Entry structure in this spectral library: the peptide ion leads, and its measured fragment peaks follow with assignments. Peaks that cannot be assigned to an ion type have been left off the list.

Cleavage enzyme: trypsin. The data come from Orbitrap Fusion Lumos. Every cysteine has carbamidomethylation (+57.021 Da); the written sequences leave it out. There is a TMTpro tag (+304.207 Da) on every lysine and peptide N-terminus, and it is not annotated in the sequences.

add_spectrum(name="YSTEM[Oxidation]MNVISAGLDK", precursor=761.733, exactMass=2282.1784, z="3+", mz=np.array([1177.515, 932.434, 894.519, 785.398, 736.451, 679.430, 566.345, 451.319, 305.214, 136.076]), h=np.array([352, 753, 573, 742, 751, 244, 801, 1000, 515, 253]), label=["b(7)", "b(5)", "y(6)", "b(4)", "y(4)", "y(3)", "y(2)", "y(1)", "whole tag", "Y immonium"])
Confidence: 99%

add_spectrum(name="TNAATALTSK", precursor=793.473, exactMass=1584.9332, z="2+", mz=np.array([947.548, 834.464, 823.518, 784.468, 763.427, 752.482, 662.378, 639.402, 591.343, 538.352, 520.302, 451.318, 406.263, 305.214]), h=np.array([647, 694, 380, 390, 547, 404, 576, 888, 563, 522, 344, 1000, 364, 813]), label=["b(7)", "b(6)", "y(5)", "precursor-H2O²⁺", "b(5)", "y(4)", "b(4)", "y(3)", "b(3)", "y(2)", "b(2)", "y(1)", "b(1)", "whole tag"])
Confidence: 99%